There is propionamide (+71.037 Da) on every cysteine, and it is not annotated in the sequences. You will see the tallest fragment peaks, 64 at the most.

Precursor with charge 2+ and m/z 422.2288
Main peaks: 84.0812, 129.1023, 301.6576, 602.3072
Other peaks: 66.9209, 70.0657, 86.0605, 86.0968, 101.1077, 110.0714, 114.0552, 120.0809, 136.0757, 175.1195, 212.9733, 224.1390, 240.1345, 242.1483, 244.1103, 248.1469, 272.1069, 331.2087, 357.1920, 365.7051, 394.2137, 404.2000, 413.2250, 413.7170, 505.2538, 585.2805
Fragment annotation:
y5: 602.3072
y5(2+): 301.6576
K-NH3 immonium: 84.0812
y6(2+): 365.7051
y1: 175.1195
y4: 505.2538
P immonium: 70.0657
b1: 114.0552
y6-NH3(2+): 357.1920
y3: 331.2087
K immonium: 101.1077
internal PC: 272.1069
precursor-NH3(2+): 413.7170
y5-NH3: 585.2805
a1: 86.0605
b2-H2O: 224.1390
internal PC-CO: 244.1103
b2: 242.1483
precursor-H2O(2+): 413.2250
Candidate: (+42.01)-AKPCGVR [99%]
Formula: C35H62N12O10S; Calculated mass: 842.4433 Da; Protein: Proteasome activator complex subunit 2 (PSME2, Q5E9G3); Organism: Bos taurus; Stretches of unproven order: G5-V6

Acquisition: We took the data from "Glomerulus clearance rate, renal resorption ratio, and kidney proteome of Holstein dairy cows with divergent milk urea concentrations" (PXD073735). The sample was sourced from Bos taurus. The sample: strain: German Holstein; material: kidney cortex and medulla; medium: total mixed ration, 15% crude protein. The peptides come from proteins digested with trypsin. The instrument in this experiment was Q Exactive HF.